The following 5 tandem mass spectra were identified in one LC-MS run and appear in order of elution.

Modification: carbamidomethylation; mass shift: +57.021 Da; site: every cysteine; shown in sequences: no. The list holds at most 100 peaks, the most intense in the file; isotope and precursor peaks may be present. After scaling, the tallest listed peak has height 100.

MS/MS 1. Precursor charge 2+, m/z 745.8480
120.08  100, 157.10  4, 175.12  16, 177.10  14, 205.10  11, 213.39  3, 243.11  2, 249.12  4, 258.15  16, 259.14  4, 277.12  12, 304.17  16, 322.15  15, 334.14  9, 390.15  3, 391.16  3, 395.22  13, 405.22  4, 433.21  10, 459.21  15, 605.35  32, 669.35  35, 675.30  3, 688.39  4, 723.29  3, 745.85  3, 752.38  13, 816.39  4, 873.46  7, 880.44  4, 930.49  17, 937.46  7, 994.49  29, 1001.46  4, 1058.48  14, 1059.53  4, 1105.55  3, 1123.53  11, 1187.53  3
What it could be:
1) VGFEGGQM(ox)PLHM(ox)R: near certain
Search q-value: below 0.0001 | Order not fixed by the main ion series: V1-G2, G6-Q7, P9-L10
Matched peaks: {"175.12": "y1", "322.15": "y2", "459.21": "y3", "669.35": "y5", "816.39": "y6", "1001.46": "y8", "1058.48": "y9", "1187.53": "y10", "157.10": "b2", "304.17": "b3", "433.21": "b4", "675.30": "b7", "258.15": "y2-CH4SO", "395.22": "y3-CH4SO", "605.35": "y5-CH4SO", "752.38": "y6-CH4SO", "880.44": "y7-CH4SO", "937.46": "y8-CH4SO", "994.49": "y9-CH4SO", "1123.53": "y10-CH4SO", "405.22": "a4", "745.85": "prec++", "177.10": "internal-GF-CO", "205.10": "internal-GF", "243.11": "internal-GGQ", "249.12": "internal-FE-CO", "277.12": "internal-FE", "334.14": "internal-GFE", "390.15": "internal-GGQM(ox)", "120.08": "immonium F"}

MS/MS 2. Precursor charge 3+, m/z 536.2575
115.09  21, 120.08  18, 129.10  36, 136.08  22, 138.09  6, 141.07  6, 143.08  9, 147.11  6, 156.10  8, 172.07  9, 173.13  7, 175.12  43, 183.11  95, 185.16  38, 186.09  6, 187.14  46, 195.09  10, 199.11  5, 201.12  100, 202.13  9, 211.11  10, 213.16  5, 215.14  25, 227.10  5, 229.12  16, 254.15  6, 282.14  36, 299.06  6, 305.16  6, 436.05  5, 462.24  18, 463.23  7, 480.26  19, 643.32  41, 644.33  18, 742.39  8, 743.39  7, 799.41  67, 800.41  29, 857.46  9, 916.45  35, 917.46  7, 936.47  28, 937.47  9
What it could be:
1) EVAANGEHGVYSAFR: near certain
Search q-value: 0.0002 | Order not fixed by the main ion series: E1-V2, A3-E7, S12-F14
Matched peaks: {"175.12": "y1", "480.26": "y4", "643.32": "y5", "742.39": "y6", "799.41": "y7", "936.47": "y8", "229.12": "b2", "305.16": "y2-NH3", "463.23": "y4-NH3", "211.11": "b2-H2O", "282.14": "b3-H2O", "201.12": "a2", "115.09": "internal-AA-CO", "143.08": "internal-AA", "172.07": "internal-NG", "186.09": "internal-AN", "195.09": "internal-HG", "120.08": "immonium F", "136.08": "immonium Y", "202.13": "a2 13C", "644.33": "y5 13C", "800.41": "y7 13C", "937.47": "y8 13C"}

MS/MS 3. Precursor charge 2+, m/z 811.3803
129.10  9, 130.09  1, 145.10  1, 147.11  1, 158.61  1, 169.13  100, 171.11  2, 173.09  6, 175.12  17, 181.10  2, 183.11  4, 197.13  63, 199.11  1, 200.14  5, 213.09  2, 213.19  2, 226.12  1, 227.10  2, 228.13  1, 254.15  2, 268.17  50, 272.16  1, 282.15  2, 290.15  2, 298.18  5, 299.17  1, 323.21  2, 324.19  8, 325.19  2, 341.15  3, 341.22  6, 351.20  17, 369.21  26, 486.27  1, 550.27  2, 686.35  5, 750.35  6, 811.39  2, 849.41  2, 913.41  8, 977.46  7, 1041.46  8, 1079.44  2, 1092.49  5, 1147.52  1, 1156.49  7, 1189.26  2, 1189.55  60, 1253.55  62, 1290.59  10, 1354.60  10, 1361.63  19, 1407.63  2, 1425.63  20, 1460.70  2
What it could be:
1) PVATPDQYAEM(ox)LDR: near certain
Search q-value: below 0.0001 | Order not fixed by the main ion series: P1-V2, A9-E10, M11-L12
Matched peaks: {"175.12": "y1", "290.15": "y2", "550.27": "y4", "750.35": "y6", "913.41": "y7", "1041.46": "y8", "1156.49": "y9", "1253.55": "y10", "1354.60": "y11", "1425.63": "y12", "197.13": "b2", "268.17": "b3", "369.21": "b4", "686.35": "y6-CH4SO", "849.41": "y7-CH4SO", "977.46": "y8-CH4SO", "1092.49": "y9-CH4SO", "1189.55": "y10-CH4SO", "1290.59": "y11-CH4SO", "1361.63": "y12-CH4SO", "1407.63": "y12-H2O", "1460.70": "y13-CH4SO", "351.20": "b4-H2O", "169.13": "a2", "341.22": "a4", "811.39": "prec++", "145.10": "internal-AT-CO", "171.11": "internal-VA", "173.09": "internal-AT", "181.10": "internal-TP-H2O", "199.11": "internal-TP", "213.09": "internal-PD", "254.15": "internal-VAT-H2O", "272.16": "internal-VAT", "341.15": "internal-PDQ"}

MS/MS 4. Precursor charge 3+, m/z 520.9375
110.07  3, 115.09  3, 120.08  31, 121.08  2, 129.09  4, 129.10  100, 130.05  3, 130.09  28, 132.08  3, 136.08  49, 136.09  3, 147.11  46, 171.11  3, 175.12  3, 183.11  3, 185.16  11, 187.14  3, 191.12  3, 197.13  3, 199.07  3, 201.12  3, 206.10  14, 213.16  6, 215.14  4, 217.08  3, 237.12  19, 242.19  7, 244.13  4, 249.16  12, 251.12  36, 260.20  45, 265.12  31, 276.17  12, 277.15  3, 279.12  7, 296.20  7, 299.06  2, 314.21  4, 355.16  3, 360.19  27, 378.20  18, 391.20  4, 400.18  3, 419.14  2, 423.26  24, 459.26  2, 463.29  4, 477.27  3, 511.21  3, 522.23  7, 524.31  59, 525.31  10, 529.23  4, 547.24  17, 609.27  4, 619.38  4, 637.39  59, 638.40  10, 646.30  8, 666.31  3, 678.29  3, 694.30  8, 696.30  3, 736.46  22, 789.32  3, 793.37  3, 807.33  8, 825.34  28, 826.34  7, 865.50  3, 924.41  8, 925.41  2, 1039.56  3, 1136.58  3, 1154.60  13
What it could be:
1) MFKDSSEVLTYIK: near certain
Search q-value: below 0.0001 | From protein: Type I glutamate--ammonia ligase (glnA, A0ACD4BAB0) | Order not fixed by the main ion series: M1-F2
Matched peaks: {"147.11": "y1", "260.20": "y2", "423.26": "y3", "524.31": "y4", "637.39": "y5", "736.46": "y6", "865.50": "y7", "1039.56": "y9", "1154.60": "y10", "279.12": "b2", "609.27": "b5", "696.30": "b6", "825.34": "b7", "924.41": "b8", "129.10": "y1-H2O", "130.09": "y1-NH3", "242.19": "y2-H2O", "619.38": "y5-H2O", "1136.58": "y10-H2O", "678.29": "b6-H2O", "807.33": "b7-H2O", "251.12": "a2", "185.16": "internal-VL-CO", "187.14": "internal-LT-CO", "197.13": "internal-LT-H2O", "199.07": "internal-SE-H2O", "213.16": "internal-VL", "215.14": "internal-LT", "217.08": "internal-SE", "237.12": "internal-TY-CO", "244.13": "internal-KD", "249.16": "internal-YI-CO", "265.12": "internal-TY", "276.17": "internal-FK", "277.15": "internal-YI", "296.20": "internal-VLT-H2O", "314.21": "internal-VLT", "360.19": "internal-LTY-H2O", "378.20": "internal-LTY", "391.20": "internal-FKD", "419.14": "internal-DSSE", "477.27": "internal-VLTY", "120.08": "immonium F", "136.08": "immonium Y", "121.08": "immonium F 13C", "525.31": "y4 13C", "638.40": "y5 13C", "826.34": "b7 13C"}

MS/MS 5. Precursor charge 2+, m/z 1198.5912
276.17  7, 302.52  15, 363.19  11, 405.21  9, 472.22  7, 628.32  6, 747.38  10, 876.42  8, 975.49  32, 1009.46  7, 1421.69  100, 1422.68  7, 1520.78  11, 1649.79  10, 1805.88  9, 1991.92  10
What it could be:
1) FKEWGVEVPTTLDEMSALTDK: very likely
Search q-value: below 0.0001 | Order not fixed by the main ion series: F1-K2, G5-V6, P9-L12, D13-L18, T19-K21
Matched peaks: {"363.19": "y3", "1009.46": "y9", "1421.69": "y13", "1520.78": "y14", "1649.79": "y15", "1805.88": "y17", "276.17": "b2", "405.21": "b3", "747.38": "b6", "876.42": "b7", "975.49": "b8", "472.22": "internal-EWGV"}

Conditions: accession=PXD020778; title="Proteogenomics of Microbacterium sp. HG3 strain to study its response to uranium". The sample was taken from Microbacterium sp. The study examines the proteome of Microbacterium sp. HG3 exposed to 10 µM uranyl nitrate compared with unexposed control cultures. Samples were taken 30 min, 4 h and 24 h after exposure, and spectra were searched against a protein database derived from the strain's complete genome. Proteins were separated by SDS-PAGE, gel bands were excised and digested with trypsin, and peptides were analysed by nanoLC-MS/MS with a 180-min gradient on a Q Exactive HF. Experimental condition: strain: HG3. Protein cleavage by trypsin. The spectra were recorded on Q Exactive HF.